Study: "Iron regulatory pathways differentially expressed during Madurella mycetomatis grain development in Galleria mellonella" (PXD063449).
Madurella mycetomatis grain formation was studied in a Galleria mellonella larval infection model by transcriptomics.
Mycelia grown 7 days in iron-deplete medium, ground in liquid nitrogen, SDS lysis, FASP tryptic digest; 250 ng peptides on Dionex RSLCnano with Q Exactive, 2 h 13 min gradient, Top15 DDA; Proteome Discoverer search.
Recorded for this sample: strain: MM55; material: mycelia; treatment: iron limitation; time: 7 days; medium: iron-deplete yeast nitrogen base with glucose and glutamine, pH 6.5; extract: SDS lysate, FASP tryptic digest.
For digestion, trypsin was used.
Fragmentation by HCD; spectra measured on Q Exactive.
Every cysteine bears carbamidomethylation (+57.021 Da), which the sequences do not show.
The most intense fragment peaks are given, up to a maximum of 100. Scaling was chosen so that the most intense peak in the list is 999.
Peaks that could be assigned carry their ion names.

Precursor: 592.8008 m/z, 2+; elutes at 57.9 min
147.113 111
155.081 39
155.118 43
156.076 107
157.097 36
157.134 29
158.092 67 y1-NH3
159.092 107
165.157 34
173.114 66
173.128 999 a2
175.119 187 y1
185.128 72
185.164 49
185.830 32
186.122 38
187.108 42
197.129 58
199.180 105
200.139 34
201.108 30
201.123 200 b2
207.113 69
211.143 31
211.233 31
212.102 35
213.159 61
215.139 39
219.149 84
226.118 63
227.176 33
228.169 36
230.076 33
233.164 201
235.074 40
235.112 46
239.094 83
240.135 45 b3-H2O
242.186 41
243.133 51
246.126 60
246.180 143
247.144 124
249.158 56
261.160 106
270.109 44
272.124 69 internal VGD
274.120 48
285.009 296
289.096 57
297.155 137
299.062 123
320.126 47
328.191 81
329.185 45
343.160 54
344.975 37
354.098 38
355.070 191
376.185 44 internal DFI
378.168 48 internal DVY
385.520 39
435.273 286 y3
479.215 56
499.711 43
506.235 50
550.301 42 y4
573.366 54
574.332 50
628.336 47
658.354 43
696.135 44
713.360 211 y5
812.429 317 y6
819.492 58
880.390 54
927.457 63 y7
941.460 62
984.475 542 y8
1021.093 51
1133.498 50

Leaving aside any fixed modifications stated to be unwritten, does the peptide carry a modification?
The answer is no.

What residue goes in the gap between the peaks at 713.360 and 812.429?
Subtraction gives 99.069, which matches the residue mass of valine (V) (99.068).

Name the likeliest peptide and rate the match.
- TVGDVYDFIR [0.99]

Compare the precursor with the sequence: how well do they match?
Compared with the calculated m/z (592.8009), the error amounts to -0.2 ppm.

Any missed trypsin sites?
Zero.